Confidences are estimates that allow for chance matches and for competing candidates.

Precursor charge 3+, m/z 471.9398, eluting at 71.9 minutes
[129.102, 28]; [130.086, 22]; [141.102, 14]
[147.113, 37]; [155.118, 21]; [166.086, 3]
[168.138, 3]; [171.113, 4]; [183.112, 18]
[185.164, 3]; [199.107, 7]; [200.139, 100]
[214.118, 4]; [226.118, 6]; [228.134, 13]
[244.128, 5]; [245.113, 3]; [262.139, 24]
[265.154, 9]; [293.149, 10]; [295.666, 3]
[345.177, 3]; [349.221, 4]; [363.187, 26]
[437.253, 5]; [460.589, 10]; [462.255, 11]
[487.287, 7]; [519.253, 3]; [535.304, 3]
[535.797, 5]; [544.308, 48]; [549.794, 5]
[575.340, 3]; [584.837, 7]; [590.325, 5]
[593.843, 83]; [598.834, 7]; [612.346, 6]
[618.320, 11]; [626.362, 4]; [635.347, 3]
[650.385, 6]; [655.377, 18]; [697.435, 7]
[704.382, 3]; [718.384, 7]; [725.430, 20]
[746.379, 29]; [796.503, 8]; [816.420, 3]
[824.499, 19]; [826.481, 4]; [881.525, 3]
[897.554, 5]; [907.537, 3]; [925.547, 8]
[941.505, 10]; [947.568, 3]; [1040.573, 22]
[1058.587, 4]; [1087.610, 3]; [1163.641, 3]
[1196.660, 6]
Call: NIVNLREIVTDK
Confidence: secure
Other candidates: -
Mods: none
Matched intensity: 56%
Bonds covered: 10 of 11
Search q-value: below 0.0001
Taxon: Trichoplusia ni
Marked peaks: y1-H2O = 129.102; y1-NH3 = 130.086; y1 = 147.113; a2 = 200.139; int(VN) = 214.118; b2 = 228.134; y2-H2O = 244.128; y2-NH3 = 245.113; y2 = 262.139; y3-H2O = 345.177; y3 = 363.187; y4 = 462.255; y8 2+ = 487.287; y9-H2O 2+ = 535.304; y9-NH3 2+ = 535.797; y9 2+ = 544.308; y5 = 575.340; y10-H2O 2+ = 584.837; y10 2+ = 593.843; y11 2+ = 650.385; y6 = 704.382; y9 = 1087.610

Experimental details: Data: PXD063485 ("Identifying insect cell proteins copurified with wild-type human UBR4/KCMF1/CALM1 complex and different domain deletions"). The sample comes from Trichoplusia ni. Protein cleavage by trypsin. MS2 spectra: HCD, acquired on Orbitrap Exploris 480.